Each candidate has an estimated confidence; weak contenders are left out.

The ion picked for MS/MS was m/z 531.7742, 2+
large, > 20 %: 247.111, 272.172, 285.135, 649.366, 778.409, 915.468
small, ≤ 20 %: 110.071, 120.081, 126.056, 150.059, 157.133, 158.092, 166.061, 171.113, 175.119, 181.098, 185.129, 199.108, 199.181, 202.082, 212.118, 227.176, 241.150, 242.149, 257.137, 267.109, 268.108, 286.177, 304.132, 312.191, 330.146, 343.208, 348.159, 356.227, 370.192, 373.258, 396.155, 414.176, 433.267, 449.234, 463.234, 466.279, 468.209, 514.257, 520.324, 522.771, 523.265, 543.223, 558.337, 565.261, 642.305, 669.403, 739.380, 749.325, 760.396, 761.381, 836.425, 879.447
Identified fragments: 175.119 = y1 +R; 373.258 = y3 +VV; 520.324 = y4 +F; 649.366 = y5 +E; 778.409 = y6 +E; 915.468 = y7 +H; 285.135 = b2 +FH; 414.176 = b3 +E; 543.223 = b4 +E; 158.092 = y1-NH3; 356.227 = y3-NH3; 760.396 = y6-H2O; 761.381 = y6-NH3; 449.234 = y7-H2O++; 257.137 = a2; 522.771 = precursor-H2O++; 267.109 = internal HE; 110.071 = immonium H; 120.081 = immonium F
Peptide call: FHEEFVVR
Certainty: 0.99
Mods: none; Elemental formula: C50H71N13O13; Precursor error: +4.2 ppm; Matched intensity: 58%; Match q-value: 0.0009; Measured neutral mass: 1061.534 Da; Order not shown by the fragments: none

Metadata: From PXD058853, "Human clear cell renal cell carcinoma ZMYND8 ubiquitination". Material from Homo sapiens was analysed. Protease for the digest: trypsin. Analysis was carried out on LTQ Orbitrap Elite. The peak lists were processed by MaxQuant, which moves fragments of known charge to their 1+ m/z.